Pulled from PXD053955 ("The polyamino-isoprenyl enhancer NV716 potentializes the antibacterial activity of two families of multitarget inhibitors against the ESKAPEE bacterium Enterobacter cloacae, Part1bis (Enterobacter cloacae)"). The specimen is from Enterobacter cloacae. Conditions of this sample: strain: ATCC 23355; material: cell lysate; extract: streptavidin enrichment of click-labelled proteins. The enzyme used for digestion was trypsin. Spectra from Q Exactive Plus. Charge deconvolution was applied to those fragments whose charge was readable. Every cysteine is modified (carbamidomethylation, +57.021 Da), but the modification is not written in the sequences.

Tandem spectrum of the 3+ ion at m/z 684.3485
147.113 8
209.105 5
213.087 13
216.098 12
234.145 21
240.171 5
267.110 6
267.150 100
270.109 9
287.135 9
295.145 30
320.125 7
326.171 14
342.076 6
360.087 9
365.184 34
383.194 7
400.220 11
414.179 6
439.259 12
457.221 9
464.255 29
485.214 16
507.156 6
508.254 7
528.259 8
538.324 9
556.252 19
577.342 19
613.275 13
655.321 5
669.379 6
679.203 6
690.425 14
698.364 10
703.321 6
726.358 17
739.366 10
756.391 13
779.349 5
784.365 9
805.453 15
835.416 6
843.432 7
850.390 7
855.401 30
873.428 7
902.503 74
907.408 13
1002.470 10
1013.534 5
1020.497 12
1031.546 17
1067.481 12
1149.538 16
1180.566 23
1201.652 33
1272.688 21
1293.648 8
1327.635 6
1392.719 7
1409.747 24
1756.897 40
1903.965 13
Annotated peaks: y1+ at 147.11, internal HA at 209.11, internal PD at 213.09, y2+ at 234.15, internal EH at 267.11, a2+ at 267.15, b2+ at 295.15, internal PDI at 326.17, y3+ at 365.18, internal FEH at 414.18, internal PDII at 439.26, y4+ at 464.26, internal AFEH at 485.21, internal PDIIV at 538.32, y5+ at 577.34, y6+ at 690.43, b6+ at 779.35, y7+ at 805.45, y15++ at 843.43, b7+ at 850.39, y8+ at 902.50, b8+ at 907.41, y9-H2O+ at 1013.53, b9+ at 1020.50, y9+ at 1031.55, b10+ at 1149.54, y11+ at 1201.65, y12+ at 1272.69, y13-NH3+ at 1392.72, y13+ at 1409.75, y16+ at 1756.90, y17+ at 1903.97
Possible peptides:
1. FFAFEHAGIEPDIIVMSK | very high
Bond coverage: 16 of 17 | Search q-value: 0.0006 | Neutral mass: 2050.024 Da | Residues whose order the peaks leave open: F4-E5